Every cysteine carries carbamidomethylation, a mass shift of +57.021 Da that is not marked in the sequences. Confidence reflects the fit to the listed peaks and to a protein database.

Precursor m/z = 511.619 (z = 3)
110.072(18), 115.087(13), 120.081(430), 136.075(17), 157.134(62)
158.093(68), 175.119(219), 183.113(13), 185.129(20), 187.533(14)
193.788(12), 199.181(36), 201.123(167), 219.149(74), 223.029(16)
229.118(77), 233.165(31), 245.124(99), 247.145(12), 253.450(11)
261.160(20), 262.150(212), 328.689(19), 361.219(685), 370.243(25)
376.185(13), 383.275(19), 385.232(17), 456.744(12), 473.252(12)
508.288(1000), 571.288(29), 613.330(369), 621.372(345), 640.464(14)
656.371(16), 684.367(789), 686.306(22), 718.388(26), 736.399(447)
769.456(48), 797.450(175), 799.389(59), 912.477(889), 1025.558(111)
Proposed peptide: LLRDDALDLFVSR
Posterior probability: 99%
Explained intensity: 95% | Bonds covered: 9 of 12 | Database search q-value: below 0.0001 | Protein: Putative phosphomethylpyrimidine kinase (thiD, A0A060HDX8) | Location: 143-155 | Species: Nitrososphaera viennensis | Residues whose order the peaks leave open: L1-R3
Assignments:
175.119 → y1
262.150 → y2
361.219 → y3
508.288 → y4
621.372 → y5
736.399 → y6
383.275 → b3
613.330 → b5
684.367 → b6
797.450 → b7
912.477 → b8
456.744 → b8^2+
1025.558 → b9
158.093 → y1-17
245.124 → y2-17
718.388 → y6-18
199.181 → a2
656.371 → a6
769.456 → a7
157.134 → int AL-28
185.129 → int AL
201.123 → int LD-28
219.149 → int FV-28
229.118 → int LD
233.165 → int LF-28
247.145 → int FV
261.160 → int LF
376.185 → int DLF
120.081 → imm(F)

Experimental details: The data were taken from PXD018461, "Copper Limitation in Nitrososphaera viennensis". Species of origin: Nitrososphaera viennensis EN76. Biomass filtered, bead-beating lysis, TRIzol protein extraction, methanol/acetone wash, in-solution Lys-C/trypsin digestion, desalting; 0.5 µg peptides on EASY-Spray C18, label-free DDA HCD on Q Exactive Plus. Sample conditions: strain: EN76; material: cells; treatment: copper limitation (TETA chelator); time: 13 days; extract: TRIzol protein extract. Protein digestion was performed with trypsin. Instrument | Q Exactive Plus. Charge deconvolution was applied to those fragments whose charge was readable.